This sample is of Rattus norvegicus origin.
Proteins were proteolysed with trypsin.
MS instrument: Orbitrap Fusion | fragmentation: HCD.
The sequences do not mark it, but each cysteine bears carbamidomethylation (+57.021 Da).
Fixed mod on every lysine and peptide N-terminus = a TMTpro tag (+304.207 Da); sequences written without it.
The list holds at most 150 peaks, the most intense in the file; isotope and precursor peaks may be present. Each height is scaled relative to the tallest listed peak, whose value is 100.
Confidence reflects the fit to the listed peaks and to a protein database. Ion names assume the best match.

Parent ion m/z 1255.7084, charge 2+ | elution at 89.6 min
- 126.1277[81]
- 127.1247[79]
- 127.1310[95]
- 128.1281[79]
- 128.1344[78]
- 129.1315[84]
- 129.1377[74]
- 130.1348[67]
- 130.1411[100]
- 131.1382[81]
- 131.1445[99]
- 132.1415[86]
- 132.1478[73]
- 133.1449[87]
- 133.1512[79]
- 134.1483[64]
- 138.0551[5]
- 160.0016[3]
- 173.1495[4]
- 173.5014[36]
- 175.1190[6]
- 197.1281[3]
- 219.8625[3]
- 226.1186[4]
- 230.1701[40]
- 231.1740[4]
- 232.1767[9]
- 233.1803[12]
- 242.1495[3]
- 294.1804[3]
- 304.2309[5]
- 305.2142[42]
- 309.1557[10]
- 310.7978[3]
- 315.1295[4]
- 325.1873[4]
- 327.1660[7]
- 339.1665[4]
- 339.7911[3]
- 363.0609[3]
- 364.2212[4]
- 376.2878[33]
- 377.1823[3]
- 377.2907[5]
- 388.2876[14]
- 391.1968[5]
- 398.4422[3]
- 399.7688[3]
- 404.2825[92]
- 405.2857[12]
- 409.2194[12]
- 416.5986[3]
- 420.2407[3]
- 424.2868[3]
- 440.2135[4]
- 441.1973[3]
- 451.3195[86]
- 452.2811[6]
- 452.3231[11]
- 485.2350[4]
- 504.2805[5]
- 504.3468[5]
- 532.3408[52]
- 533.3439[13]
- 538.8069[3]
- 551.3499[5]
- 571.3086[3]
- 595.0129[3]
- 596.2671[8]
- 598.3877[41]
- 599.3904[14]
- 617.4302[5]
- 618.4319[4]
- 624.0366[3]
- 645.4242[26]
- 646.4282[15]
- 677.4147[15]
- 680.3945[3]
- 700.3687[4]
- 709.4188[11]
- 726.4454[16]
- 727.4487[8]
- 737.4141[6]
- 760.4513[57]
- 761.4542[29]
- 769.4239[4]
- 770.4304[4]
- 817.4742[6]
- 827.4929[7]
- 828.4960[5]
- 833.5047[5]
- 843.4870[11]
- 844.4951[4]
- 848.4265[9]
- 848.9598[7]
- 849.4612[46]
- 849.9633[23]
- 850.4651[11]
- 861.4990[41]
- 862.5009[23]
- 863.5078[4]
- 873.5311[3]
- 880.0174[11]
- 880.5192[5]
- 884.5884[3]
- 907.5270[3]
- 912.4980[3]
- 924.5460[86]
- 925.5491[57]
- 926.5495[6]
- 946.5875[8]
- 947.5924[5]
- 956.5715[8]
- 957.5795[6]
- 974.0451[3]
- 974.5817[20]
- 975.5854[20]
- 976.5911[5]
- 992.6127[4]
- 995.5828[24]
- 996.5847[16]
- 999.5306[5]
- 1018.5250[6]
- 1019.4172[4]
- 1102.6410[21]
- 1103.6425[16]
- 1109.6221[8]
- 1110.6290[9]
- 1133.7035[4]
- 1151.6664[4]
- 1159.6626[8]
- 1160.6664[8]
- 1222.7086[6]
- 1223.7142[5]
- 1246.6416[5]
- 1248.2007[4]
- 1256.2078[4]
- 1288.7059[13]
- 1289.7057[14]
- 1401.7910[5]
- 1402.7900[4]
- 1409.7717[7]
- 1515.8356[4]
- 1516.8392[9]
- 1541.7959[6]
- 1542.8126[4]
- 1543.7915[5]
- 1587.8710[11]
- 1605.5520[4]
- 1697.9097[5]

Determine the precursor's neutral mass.
Mass (neutral) 2509.402 Da, computed as (m/z − 1.00728) × 2.

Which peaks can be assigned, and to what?
y(1) (451.3195), y(2) (598.3877), y(3) (726.4454), y(4) (827.4929), y(5) (924.5460), y(6) (995.5828), y(7) (1109.6221), y(8) (1222.7086), b(1) (404.2825), b(2) (532.3408), b(3) (645.4242), b(4) (760.4513), b(5) (861.4990), b(6) (974.5817), b(7) (1102.6410), b(8) (1159.6626), b(9) (1288.7059), b(10) (1401.7910), b(11) (1515.8356), y(3)-NH3 (709.4188), y(5)-NH3 (907.5270), b(5)-H2O (843.4870), b(6)-H2O (956.5715), a(1) (376.2878), a(2) (504.3468), a(3) (617.4302), a(5) (833.5047), a(6) (946.5875), int. QL (242.1495), int. PTQ-H2O (309.1557), int. QGE (315.1295), int. PTQ (327.1660), int. TQF (377.1823), intact tag (305.2142), tag reporter (126.1277), tag reporter (127.1247), tag reporter (127.1310), tag reporter (128.1281), tag reporter (128.1344), tag reporter (129.1315), tag reporter (129.1377), tag reporter (130.1348), tag reporter (130.1411), tag reporter (131.1382), tag reporter (131.1445), tag reporter (132.1415), tag reporter (132.1478), tag reporter (133.1449), tag reporter (133.1512), tag reporter (134.1483), a(1) iso1 (377.2907), b(1) iso1 (405.2857), y(1) iso1 (452.3231), b(2) iso1 (533.3439), y(2) iso1 (599.3904), a(3) iso1 (618.4319), b(3) iso1 (646.4282), y(3) iso1 (727.4487), b(4) iso1 (761.4542), y(4) iso1 (828.4960), b(5)-H2O iso1 (844.4951), b(5) iso1 (862.5009), b(5) iso2 (863.5078), y(5) iso1 (925.5491), y(5) iso2 (926.5495), a(6) iso1 (947.5924), b(6)-H2O iso1 (957.5795), b(6) iso1 (975.5854), b(6) iso2 (976.5911), y(6) iso1 (996.5847), b(7) iso1 (1103.6425), y(7) iso1 (1110.6290), b(8) iso1 (1160.6664), y(8) iso1 (1223.7142), b(9) iso1 (1289.7057), b(10) iso1 (1402.7900)

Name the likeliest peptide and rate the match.
- VQLDTIQGELNAPTQFK, 0.99

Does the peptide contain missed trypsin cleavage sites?
There are none.

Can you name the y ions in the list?
y1, y2, y3, y4, y5, y6, y7 and y8.

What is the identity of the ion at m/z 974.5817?
The peak at m/z 974.5817 is assigned to b(6), which represents the first 6 residues (VQLDTI), charge 1+.